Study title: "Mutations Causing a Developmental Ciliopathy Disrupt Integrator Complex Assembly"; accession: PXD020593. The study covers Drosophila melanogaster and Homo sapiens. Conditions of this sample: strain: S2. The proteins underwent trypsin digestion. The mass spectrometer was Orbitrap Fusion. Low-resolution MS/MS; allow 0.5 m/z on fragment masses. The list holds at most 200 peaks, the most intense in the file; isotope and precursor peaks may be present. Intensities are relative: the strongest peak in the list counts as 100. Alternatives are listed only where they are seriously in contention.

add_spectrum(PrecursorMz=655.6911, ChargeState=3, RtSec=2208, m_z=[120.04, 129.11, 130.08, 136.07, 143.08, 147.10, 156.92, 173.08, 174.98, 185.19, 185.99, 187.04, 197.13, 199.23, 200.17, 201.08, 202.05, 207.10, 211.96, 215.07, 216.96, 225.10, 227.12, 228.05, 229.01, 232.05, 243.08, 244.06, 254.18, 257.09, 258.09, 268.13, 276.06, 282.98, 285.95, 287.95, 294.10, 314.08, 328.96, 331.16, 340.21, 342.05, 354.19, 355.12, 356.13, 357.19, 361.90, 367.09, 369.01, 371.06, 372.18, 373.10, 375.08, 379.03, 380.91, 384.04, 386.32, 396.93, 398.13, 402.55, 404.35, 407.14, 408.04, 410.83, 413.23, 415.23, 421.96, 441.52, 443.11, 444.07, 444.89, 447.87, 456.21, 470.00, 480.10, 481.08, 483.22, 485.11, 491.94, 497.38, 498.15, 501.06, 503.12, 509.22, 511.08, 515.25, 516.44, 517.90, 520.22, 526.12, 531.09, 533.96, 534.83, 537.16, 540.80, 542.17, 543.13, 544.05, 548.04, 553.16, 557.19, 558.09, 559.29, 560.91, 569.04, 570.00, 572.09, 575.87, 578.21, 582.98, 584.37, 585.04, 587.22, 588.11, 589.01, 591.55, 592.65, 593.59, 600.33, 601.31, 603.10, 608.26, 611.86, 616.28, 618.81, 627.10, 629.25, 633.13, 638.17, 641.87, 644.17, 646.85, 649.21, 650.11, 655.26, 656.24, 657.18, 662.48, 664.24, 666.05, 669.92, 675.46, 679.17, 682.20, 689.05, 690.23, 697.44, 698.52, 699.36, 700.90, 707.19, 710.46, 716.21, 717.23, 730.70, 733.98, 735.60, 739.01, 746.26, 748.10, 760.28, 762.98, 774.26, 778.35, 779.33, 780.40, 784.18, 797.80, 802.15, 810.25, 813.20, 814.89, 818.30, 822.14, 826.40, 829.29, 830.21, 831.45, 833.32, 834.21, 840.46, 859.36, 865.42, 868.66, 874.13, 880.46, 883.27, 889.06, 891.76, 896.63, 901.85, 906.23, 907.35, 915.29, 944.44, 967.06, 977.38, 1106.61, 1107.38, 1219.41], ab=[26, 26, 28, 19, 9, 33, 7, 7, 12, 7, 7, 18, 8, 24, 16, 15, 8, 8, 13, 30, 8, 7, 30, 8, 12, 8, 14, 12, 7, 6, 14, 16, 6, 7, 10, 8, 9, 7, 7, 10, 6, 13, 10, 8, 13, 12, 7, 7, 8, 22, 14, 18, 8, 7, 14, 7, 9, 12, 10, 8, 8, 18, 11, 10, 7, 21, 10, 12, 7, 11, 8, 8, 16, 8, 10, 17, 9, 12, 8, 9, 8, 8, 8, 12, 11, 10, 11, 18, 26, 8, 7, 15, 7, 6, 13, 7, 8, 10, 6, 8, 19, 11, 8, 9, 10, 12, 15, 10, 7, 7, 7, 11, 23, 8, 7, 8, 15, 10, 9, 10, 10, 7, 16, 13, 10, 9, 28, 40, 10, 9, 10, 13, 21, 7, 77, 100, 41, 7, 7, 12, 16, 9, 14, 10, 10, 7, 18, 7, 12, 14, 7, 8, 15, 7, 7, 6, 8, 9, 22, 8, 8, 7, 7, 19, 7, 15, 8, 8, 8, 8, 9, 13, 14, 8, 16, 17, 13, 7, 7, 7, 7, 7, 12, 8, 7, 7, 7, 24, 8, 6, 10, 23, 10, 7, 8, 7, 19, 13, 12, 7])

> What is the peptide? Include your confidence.
LIDAGYIIEAQELELFK
Confidence in the match: 0.99

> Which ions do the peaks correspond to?
633.13,b6
147.10,y1
227.12,b2
120.04,imm(F)
906.23,y7
746.26,b7
649.21,y5
977.38,y8
136.07,imm(Y)
778.35,y6
407.14,y3
1106.61,y9
342.05,b3
907.35,y7 13C
294.10,y2
470.00,b5
314.08,a3
413.23,b4
1219.41,y10
650.11,y5 13C
779.33,y6 13C
859.36,b8

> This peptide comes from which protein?
DNA-directed RNA polymerase I subunit RPA1 (RpI1, P91875, Drosophila melanogaster), residues 127 to 143.

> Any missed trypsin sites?
None were missed.

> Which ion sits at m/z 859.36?
m/z 859.36 is due to b8, that is, the first 8 residues (LIDAGYII), charge 1+.

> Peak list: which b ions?
b2, b3, b4, b5, b6, b7 and b8.